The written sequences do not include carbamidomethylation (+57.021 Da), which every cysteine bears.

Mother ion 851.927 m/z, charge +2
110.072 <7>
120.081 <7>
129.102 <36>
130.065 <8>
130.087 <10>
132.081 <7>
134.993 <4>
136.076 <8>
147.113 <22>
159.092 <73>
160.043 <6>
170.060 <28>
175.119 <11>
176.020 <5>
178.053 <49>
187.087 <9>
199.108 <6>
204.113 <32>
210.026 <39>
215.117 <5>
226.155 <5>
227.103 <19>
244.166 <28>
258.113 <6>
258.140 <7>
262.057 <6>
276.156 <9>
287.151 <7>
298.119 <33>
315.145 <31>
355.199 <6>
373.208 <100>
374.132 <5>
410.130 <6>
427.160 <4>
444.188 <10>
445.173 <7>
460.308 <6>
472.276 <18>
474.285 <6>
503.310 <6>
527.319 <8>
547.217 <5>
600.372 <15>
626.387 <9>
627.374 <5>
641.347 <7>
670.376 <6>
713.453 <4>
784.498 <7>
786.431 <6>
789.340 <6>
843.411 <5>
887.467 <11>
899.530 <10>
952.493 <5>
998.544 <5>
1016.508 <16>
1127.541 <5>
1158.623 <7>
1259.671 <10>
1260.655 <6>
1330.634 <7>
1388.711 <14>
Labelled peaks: 147.113 -> y1+; 276.156 -> y2+; 373.208 -> y3+; 472.276 -> y4+; 600.372 -> y5+; 713.453 -> y6+; 784.498 -> y7+; 1158.623 -> y10+; 1259.671 -> y11+; 1388.711 -> y12+; 315.145 -> b2+; 444.188 -> b3+; 129.102 -> y1-H2O+; 130.087 -> y1-NH3+; 355.199 -> y3-H2O+; 298.119 -> b2-NH3+; 427.160 -> b3-NH3+; 287.151 -> a2+; 843.411 -> precursor-NH3++; 199.108 -> PE-CO internal; 227.103 -> PE internal; 159.092 -> imm W
Likeliest peptide: WQETCVDAIKVPEK - 0.99
Modifications: only the fixed ones
Elemental formula: C75H119N19O24S
Bonds covered: 10 of 13
Source protein: BAR/IMD domain-containing adapter protein 2-like 1 (BAIAP2L1, Q9UHR4)
Residues: 225-238
Order taken from the database: W1-Q2, C5-D7

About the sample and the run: This sample is of Homo sapiens origin. Proteolysis: trypsin. Note that fragmentation was by HCD.